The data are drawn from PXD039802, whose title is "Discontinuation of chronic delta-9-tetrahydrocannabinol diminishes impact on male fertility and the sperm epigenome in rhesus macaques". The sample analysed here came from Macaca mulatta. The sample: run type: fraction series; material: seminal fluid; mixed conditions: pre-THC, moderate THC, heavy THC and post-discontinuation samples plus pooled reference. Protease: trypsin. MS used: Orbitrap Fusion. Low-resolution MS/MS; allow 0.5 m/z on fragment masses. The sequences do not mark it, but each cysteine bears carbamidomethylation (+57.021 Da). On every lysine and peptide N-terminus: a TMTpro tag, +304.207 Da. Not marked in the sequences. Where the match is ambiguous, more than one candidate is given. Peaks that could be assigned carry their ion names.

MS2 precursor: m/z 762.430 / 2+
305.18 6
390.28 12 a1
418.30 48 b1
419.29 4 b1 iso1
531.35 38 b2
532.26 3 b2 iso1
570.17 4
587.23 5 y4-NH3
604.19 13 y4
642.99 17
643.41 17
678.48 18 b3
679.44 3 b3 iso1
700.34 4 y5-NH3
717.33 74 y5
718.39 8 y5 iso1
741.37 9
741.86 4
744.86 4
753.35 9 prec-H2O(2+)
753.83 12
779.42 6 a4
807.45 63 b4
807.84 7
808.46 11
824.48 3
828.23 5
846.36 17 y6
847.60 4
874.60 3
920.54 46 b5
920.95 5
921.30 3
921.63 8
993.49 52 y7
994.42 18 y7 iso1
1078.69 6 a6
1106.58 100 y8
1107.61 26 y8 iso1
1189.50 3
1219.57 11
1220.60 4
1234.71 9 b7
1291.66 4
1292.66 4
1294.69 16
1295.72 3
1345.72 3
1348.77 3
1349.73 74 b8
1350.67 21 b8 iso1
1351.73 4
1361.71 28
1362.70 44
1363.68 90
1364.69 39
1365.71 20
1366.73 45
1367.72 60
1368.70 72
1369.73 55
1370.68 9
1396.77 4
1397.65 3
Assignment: LIFELWQDR
Confidence: 0.99
Alternatives: none in contention
Formula: C66[13C]7H111N15[15N]2O18
Intensity explained: 51%
Cleavages seen: 7 of 8
Observed mass: 1522.845 Da
Stretches of unproven order: W6-Q7